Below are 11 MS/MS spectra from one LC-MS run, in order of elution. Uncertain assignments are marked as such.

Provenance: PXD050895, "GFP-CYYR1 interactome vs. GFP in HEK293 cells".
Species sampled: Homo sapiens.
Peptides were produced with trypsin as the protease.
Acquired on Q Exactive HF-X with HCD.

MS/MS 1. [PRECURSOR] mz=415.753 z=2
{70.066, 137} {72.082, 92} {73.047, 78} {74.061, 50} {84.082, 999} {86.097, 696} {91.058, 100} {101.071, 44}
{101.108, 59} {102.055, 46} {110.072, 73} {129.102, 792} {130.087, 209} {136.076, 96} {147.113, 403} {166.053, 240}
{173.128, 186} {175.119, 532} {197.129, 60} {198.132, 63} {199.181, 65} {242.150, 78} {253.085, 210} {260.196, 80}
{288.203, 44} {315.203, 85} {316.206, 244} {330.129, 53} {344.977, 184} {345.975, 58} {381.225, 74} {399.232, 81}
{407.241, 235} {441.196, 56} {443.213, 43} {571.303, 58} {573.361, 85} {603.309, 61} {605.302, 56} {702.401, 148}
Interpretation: KEAEIIK, probability 0.90 or KAEEILK, probability 0.05
From protein: E3 ubiquitin-protein ligase BRE1A (RNF20, Q5VTR2)
Taxon: Homo sapiens
Ions assigned for the first candidate:
- 84.082: imm(K-NH3)
- 129.102: y(1)-H2O
- 86.097: imm(L/I)
- 147.113: y(1)
- 407.241: parent-NH3^2
- 130.087: y(1)-NH3
- 702.401: y(6)
- 573.361: y(5)
- 260.196: y(2)
- 101.108: a(1)
- 571.303: b(5)
- 441.196: b(4)-NH3
- 330.129: int EAE
- 102.055: imm(E)
- 443.213: int EAEI

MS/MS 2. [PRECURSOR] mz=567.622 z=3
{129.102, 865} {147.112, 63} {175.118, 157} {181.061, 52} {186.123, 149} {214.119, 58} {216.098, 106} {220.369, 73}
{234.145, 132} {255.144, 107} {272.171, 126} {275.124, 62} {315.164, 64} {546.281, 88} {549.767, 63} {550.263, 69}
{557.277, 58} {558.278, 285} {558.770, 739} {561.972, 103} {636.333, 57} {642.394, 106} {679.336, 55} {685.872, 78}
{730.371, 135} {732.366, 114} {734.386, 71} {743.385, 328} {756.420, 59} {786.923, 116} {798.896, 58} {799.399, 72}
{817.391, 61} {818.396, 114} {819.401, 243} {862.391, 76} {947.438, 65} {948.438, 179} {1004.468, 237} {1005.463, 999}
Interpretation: SQDVQRESEPLREK, probability 0.90
From protein: Transcription termination factor 2 (TTF2, Q9UNY4)
Taxon: Homo sapiens
Ions assigned:
- 129.102: y(1)-H2O
- 743.385: y(12)^2
- 216.098: b(2)
- 642.394: y(5)
- 685.872: y(11)^2
- 799.399: y(13)-NH3^2 M+1
- 734.386: y(12)-H2O^2
- 147.112: y(1)
- 798.896: y(13)-NH3^2
- 636.333: y(10)^2

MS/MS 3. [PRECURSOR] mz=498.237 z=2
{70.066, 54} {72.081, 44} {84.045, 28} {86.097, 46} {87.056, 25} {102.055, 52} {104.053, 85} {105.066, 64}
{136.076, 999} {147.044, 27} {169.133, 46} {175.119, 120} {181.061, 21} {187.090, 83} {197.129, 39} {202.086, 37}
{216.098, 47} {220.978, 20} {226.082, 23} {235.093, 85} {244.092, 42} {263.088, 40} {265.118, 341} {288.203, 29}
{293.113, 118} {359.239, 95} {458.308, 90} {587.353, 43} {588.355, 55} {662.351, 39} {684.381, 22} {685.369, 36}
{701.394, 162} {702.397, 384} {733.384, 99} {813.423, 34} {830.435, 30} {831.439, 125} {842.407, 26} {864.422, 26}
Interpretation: MMASGLTER, probability 0.90
From protein: ATP-binding cassette sub-family F member 2 (ABCF2, Q9UG63)
Taxon: Homo sapiens
Ions assigned:
- 175.119: y(1)
- 733.384: y(7)
- 104.053: imm(M)
- 235.093: a(2)
- 102.055: imm(E)
- 86.097: imm(L/I)
- 263.088: b(2)
- 662.351: y(6)
- 84.045: imm(E-H2O)
- 864.422: y(8)

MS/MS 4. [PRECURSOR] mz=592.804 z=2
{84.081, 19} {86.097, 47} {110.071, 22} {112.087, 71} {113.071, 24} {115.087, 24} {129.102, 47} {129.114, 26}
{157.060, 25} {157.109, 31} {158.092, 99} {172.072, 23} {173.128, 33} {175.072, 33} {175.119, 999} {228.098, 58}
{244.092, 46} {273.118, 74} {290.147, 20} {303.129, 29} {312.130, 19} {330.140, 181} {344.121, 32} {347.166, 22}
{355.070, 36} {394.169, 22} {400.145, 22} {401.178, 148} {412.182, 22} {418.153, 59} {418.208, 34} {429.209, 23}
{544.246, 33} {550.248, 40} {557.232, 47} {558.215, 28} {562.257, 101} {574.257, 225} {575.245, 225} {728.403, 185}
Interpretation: NGDGLPSAVAQR, probability 0.90
From protein: Nucleoporin NUP188 (NUP188, Q5SRE5)
Taxon: Homo sapiens
Ions assigned:
- 175.119: y(1)
- 728.403: y(7)
- 158.092: y(1)-NH3
- 112.087: imm(R-NH3)
- 86.097: imm(L/I)
- 344.121: b(4)
- 157.109: y(1)-H2O
- 129.114: imm(R)
- 172.072: b(2)

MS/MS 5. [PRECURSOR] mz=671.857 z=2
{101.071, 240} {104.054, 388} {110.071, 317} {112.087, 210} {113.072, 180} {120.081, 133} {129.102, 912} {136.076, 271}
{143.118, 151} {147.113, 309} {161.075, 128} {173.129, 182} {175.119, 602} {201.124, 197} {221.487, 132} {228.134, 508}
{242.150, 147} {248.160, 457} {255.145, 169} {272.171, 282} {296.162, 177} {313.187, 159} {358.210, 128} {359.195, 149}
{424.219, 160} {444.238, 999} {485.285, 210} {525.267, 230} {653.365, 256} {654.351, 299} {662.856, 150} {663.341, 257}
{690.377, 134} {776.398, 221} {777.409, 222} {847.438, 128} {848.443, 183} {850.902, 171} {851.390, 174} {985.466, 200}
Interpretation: GGIIDLEAERNR, probability 0.90
From protein: E3 ubiquitin-protein ligase RNF25 (RNF25, Q96BH1)
Taxon: Homo sapiens
Ions assigned:
- 444.238: y(7)^2
- 175.119: y(1)
- 228.134: b(3)
- 663.341: parent-NH3^2
- 112.087: imm(R-NH3)
- 985.466: y(8)-NH3
- 662.856: parent-H2O^2

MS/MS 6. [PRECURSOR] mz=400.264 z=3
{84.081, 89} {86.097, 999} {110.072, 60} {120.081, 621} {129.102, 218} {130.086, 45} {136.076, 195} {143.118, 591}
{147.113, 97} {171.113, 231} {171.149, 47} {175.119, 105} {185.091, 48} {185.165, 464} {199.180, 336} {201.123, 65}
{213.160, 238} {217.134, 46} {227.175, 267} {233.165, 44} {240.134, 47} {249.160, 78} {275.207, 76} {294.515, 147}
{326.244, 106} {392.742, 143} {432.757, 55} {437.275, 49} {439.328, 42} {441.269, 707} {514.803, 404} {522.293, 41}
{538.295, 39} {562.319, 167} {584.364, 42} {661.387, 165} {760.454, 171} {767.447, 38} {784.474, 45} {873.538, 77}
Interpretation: VLILVVSAEKK, probability 0.99
From protein: Diphosphomevalonate decarboxylase (MVD, P53602)
Taxon: Homo sapiens
Ions assigned:
- 86.097: imm(L/I)
- 185.165: a(2)
- 213.160: b(2)
- 129.102: y(1)-H2O
- 760.454: y(7)
- 562.319: y(5)
- 661.387: y(6)
- 326.244: b(3)
- 147.113: y(1)
- 84.081: imm(K-NH3)
- 873.538: y(8)
- 275.207: y(2)
- 437.275: y(8)^2
- 130.086: y(1)-NH3
- 439.328: b(4)

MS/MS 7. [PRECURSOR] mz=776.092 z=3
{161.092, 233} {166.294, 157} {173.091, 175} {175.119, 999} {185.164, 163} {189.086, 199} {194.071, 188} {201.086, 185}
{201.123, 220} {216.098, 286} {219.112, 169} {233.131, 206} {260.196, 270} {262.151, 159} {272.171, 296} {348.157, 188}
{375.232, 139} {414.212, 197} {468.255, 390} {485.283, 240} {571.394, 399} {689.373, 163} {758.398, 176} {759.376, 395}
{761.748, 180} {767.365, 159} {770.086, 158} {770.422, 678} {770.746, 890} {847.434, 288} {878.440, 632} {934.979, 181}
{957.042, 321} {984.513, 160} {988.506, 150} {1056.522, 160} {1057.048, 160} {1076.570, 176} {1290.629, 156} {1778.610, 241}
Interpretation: RAGEPLGVTFRVENNDLVIAR, probability 0.90
From protein: Protein PALS2 (PALS2, Q9NZW5)
Taxon: Homo sapiens
Ions assigned:
- 175.119: y(1)
- 770.422: parent-NH3^3
- 878.440: b(16)^2
- 571.394: y(5)
- 957.042: y(17)^2
- 414.212: b(4)
- 934.979: b(17)^2
- 1076.570: b(20)^2
- 984.513: b(18)^2
- 770.086: parent-H2O^3

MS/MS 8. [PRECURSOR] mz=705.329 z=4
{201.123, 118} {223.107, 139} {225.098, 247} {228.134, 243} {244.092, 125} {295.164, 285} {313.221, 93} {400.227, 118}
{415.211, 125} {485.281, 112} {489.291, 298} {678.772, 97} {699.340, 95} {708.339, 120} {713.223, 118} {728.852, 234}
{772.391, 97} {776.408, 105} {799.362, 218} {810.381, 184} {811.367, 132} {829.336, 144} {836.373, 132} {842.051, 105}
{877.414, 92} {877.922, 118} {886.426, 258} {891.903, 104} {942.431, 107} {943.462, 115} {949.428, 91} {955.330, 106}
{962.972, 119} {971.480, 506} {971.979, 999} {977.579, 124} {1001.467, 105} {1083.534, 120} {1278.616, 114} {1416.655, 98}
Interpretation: HSAAADDDGDKWSLLLNGRDEEQYI, probability 0.60
Ions assigned:
- 295.164: y(2)
- 225.098: b(2)
- 799.362: b(22)^3
- 955.330: b(10)
- 842.051: b(23)^3
- 678.772: b(13)^2

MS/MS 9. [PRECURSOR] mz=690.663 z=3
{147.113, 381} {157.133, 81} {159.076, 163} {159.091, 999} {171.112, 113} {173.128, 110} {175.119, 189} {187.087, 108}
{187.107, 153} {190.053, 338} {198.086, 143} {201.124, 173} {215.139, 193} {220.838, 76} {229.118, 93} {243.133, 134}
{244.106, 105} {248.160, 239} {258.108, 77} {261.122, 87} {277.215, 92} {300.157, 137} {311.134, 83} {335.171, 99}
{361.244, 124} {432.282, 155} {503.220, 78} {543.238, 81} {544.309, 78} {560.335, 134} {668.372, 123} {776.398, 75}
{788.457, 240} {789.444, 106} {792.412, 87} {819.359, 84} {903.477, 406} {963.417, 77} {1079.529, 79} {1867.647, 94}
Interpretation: GTGFGTGSTASGWDVEQALTK, probability 0.90
From protein: Dual E2 ubiquitin-conjugating enzyme/E3 ubiquitin-protein ligase BIRC6 (BIRC6, Q9NR09)
Taxon: Homo sapiens
Ions assigned:
- 159.091: imm(W)
- 903.477: y(8)
- 147.113: y(1)
- 788.457: y(7)
- 248.160: y(2)
- 215.139: int LT
- 201.124: int VE-CO
- 159.076: b(2)
- 432.282: y(4)
- 198.086: b(3)-H2O
- 560.335: y(5)
- 361.244: y(3)
- 244.106: int GW
- 229.118: int VE
- 819.359: b(10)-H2O
- 503.220: b(6)-H2O
- 963.417: b(12)-H2O
- 258.108: int EQ

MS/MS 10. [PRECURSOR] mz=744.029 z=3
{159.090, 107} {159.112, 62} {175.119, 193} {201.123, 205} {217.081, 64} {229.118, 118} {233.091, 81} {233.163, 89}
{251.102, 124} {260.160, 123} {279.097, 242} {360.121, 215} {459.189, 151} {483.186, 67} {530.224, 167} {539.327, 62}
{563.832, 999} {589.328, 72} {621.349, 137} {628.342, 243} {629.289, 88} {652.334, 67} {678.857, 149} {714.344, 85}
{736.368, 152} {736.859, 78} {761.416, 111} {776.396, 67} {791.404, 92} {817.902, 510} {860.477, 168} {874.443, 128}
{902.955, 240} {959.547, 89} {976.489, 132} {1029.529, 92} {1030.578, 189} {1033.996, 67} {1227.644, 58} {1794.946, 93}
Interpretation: YDFGIYDDDPEIITLERR, probability 0.99
From protein: DnaJ homolog subfamily C member 10 (DNAJC10, Q8IXB1)
Taxon: Homo sapiens
Ions assigned:
- 563.832: y(9)^2
- 817.902: y(13)^2
- 279.097: b(2)
- 902.955: y(15)^2
- 175.119: y(1)
- 736.368: y(12)^2
- 678.857: y(11)^2
- 621.349: y(10)^2
- 976.489: y(16)^2
- 874.443: y(14)^2
- 251.102: a(2)
- 483.186: b(4)
- 1033.996: y(17)^2

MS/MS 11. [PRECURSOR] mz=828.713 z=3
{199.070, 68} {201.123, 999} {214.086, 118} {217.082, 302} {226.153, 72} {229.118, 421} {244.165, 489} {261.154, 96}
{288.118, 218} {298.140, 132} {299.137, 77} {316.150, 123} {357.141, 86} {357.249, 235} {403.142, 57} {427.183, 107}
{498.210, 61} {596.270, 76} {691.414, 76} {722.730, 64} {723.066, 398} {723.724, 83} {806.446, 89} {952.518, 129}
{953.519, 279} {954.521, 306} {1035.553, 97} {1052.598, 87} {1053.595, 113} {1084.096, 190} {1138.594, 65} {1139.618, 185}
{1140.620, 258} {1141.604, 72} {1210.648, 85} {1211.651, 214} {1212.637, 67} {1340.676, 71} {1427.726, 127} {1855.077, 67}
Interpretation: DIDFLKEEEHDCFLEEIMTK, probability 0.60
Ions assigned:
- 201.123: a(2)
- 229.118: b(2)
- 316.150: a(3)